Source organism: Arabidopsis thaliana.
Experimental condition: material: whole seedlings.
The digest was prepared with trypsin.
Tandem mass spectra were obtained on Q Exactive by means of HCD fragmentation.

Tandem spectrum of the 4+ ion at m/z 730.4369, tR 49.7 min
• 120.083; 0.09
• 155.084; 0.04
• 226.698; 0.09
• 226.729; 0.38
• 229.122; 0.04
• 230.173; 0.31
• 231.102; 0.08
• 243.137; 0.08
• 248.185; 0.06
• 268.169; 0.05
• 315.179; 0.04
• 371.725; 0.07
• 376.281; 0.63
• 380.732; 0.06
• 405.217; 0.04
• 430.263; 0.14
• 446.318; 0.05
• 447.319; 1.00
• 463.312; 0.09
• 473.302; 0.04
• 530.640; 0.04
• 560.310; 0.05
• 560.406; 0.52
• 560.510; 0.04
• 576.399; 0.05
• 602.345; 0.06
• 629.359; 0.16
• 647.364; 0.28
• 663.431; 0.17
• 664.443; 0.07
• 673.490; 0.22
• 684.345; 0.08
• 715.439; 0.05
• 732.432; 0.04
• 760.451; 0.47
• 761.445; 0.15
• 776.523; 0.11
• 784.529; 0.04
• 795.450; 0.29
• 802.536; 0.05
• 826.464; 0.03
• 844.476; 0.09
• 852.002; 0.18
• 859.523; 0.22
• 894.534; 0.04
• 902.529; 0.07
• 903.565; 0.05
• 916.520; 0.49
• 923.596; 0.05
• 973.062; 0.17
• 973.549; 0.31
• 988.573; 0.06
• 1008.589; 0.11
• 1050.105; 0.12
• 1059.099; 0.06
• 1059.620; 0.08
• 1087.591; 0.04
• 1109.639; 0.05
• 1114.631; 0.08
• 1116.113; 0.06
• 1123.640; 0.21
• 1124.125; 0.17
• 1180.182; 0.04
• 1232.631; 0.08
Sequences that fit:
1) (tmt)-SVGSSLVEEDK(tmt)LELATELLAK(tmt), probability 0.99
Mods: a TMT 6/10/11-plex tag on the N-terminus, a TMT 6/10/11-plex tag on K11 and a TMT 6/10/11-plex tag on K21
Elemental formula: C121[13C]12H227N26[15N]3O42
Error: +12.1 ppm
Explained intensity: 74%
Cleavages seen: 16 of 20
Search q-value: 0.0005
Protein: Phosphoglycerate kinase 1, chloroplastic (PGK1, Q9LD57)
Position in protein: 312-332
Specificity: one end was not made by the enzyme
Ions assigned: 376.281 is y1; 447.319 is y2; 560.406 is y3; 673.490 is y4; 802.536 is y5; 903.565 is y6; 473.302 is b3; 647.364 is b5; 760.451 is b6; 859.523 is b7; 988.573 is b8; 1232.631 is b10; 795.450 is b11^2; 852.002 is b12^2; 916.520 is b13^2; 973.062 is b14^2; 1008.589 is b15^2; 1059.099 is b16^2; 1123.640 is b17^2; 1180.182 is b18^2; 784.529 is y5-H2O; 629.359 is b5-H2O; 1050.105 is b16-H2O^2; 1114.631 is b17-H2O^2; 229.122 is VE internal; 231.102 is TE internal; 243.137 is LE internal; 602.345 is EDK(tmt) internal; 715.439 is EDK(tmt)L internal; 230.173 is intact tag; 761.445 is b6+i; 973.549 is b14^2+i; 1124.125 is b17^2+i